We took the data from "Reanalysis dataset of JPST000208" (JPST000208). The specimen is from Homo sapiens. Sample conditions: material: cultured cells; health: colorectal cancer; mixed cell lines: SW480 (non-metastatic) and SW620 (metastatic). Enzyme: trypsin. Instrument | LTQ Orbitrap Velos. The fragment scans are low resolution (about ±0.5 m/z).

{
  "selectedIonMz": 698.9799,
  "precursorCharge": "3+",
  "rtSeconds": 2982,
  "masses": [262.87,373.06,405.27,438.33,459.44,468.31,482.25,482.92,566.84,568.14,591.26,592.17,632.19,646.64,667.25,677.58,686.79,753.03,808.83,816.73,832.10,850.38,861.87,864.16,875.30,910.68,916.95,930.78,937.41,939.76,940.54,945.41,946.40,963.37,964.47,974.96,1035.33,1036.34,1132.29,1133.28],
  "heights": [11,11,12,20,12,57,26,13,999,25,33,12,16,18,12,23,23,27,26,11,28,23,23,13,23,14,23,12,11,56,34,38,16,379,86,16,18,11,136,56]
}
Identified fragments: {"b4": 373.06, "y6++": 438.33, "b9++": 482.25, "y8++": 566.84, "y4": 568.14, "b8": 850.38, "y13++": 861.87, "y6": 875.30, "y15++": 939.76, "b9-H2O": 945.41, "b9": 963.37, "b9 M+1": 964.47, "y8": 1132.29, "y8 M+1": 1133.28}
Likeliest peptide: TDGVKYEGLPC[Carbamidomethyl]C[Carbamidomethyl]FYEEK (0.99)
Modifications: carbamidomethylation on C11 and carbamidomethylation on C12
Monoisotopic mass: 2093.9074 Da
Bonds covered: 6 of 16
Organism: Homo sapiens
Observed mass: 2093.918 Da
Residues whose order the peaks leave open: T1-D2, G3-V4, K5-G8, P10-C11, C12-F13, Y14-K17